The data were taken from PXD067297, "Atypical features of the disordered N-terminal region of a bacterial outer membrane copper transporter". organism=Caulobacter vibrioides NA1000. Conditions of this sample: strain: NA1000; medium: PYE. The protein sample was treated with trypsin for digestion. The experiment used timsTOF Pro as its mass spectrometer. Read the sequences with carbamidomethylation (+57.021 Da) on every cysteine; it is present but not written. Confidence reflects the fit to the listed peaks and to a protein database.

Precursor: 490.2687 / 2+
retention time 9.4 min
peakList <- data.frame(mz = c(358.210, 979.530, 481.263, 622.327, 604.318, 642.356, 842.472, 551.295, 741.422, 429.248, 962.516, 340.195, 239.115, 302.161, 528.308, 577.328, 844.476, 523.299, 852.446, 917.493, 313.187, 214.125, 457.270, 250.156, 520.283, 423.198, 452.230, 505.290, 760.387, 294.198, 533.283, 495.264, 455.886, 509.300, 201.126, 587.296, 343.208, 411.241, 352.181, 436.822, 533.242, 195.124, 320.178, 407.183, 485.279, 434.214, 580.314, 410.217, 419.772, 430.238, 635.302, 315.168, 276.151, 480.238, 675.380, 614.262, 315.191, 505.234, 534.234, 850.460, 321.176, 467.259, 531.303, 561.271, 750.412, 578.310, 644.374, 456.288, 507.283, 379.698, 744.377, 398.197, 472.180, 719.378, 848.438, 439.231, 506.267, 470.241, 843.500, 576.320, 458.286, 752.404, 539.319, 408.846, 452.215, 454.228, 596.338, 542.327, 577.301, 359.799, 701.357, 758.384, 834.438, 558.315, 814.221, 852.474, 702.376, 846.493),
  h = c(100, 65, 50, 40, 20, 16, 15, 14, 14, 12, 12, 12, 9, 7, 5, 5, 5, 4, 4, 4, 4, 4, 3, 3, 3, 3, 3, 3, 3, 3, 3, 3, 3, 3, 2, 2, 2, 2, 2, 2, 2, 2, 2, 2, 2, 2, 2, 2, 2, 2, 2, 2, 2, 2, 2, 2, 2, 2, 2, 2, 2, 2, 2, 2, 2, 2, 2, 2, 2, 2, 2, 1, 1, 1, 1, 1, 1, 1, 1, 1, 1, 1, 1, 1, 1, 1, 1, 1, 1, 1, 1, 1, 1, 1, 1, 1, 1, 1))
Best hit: HTVNVAPGGK (confidence 99%)
Chemical formula: C42H70N14O13 | Precursor mass error: -1.9 ppm | Share of listed intensity explained: 69% | Bond coverage: 7 of 9 | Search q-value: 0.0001 | Species: Caulobacter vibrioides | Neutral mass: 978.523 Da | Residues whose order the peaks leave open: G8-K10
Annotated peaks:
  358.210 y4
  979.530 p
  481.263 p-H2O 2+
  622.327 b6
  604.318 b6-H2O
  642.356 y7
  842.472 y9
  551.295 b5
  741.422 y8
  429.248 y5
  239.115 b2
  528.308 y6
  523.299 a5
  313.187 VNV internal
  452.230 b4
  533.283 b5-H2O
  320.178 b3-H2O
  434.214 b4-H2O
  315.168 TVN internal
  276.151 b5 2+
  379.698 b8-H2O 2+
  719.378 b7
  758.384 b8-H2O